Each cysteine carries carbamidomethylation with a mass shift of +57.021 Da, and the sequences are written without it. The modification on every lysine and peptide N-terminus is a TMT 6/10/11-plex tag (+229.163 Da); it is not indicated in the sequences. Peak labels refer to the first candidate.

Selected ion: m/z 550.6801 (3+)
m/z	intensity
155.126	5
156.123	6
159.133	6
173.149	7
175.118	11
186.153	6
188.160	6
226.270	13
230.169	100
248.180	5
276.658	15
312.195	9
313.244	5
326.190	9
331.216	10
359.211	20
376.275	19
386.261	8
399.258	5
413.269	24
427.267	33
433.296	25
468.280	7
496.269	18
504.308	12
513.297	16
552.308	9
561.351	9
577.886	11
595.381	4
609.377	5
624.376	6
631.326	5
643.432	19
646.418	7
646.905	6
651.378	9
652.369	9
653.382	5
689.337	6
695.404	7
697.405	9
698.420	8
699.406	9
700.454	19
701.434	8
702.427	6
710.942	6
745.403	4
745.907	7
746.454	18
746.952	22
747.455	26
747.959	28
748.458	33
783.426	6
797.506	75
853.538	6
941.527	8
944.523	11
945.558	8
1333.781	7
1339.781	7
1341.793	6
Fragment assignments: {"intact tag": 230.17, "a1": 331.22, "b1": 359.21, "y1": 376.28, "y6^2+": 399.26, "b3^2+": 427.27, "y2": 433.30, "a2": 468.28, "b2": 496.27, "b5^2+": 504.31, "y7^2+": 577.89, "b7^2+": 609.38, "y4": 643.43, "y8^2+": 646.42, "y5": 700.45, "y6": 797.51, "b3": 853.54}
Proposed sequence: EHKPGPIGK
Assignment confidence: 99%
Explained intensity: 46%; Bonds covered: 7 of 8; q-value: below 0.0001; Organism: Homo sapiens; Order taken from the database: P6-I7

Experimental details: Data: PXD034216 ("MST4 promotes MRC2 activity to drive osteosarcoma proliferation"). The sample was prepared from Homo sapiens. The study examines how the kinase MST4 drives osteosarcoma cell proliferation. SaOS-2 osteosarcoma cells overexpressing MST4 were compared with empty-vector control cells (three dish replicates each) by TMT-labelled quantitative proteomics, with follow-up PRM validation and siRNA knockdown of candidate proteins. Recorded for this sample: strain: SaOS-2; material: osteosarcoma cells; tmt mix: MST4 overexpression and empty vector control, three replicates each. The proteins underwent trypsin digestion. Mass spectrometer: Orbitrap Fusion. Fragmentation method: HCD.